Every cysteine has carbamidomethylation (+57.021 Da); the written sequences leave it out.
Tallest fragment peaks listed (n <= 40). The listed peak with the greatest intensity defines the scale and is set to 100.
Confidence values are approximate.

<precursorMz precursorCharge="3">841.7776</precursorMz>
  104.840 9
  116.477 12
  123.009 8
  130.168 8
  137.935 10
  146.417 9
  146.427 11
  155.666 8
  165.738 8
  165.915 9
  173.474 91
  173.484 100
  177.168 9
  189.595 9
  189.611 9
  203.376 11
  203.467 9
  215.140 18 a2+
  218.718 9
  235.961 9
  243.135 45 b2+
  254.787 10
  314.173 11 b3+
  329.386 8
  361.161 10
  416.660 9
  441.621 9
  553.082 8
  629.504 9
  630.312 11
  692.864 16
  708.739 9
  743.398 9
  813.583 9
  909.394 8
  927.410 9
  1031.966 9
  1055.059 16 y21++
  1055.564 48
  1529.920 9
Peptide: IEATPEGDKVEGDPTEAALLVVAAK 0.60
Neutral mass: 2522.311 Da

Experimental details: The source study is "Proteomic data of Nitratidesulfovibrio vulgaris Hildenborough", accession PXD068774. Species of origin: Nitratidesulfovibrio vulgaris str. Hildenborough. Recorded for this sample: strain: Hildenborough DSM 644; material: whole cell pellet; treatment: no sulfamethoxazole; dose: 0 µM; medium: hydrogen, acetate, sulfate; time: day 31, late stationary phase; extract: tryptic digest of crude extract. Proteolytic enzyme: trypsin. Fragmentation: HCD; instrument: Orbitrap Fusion.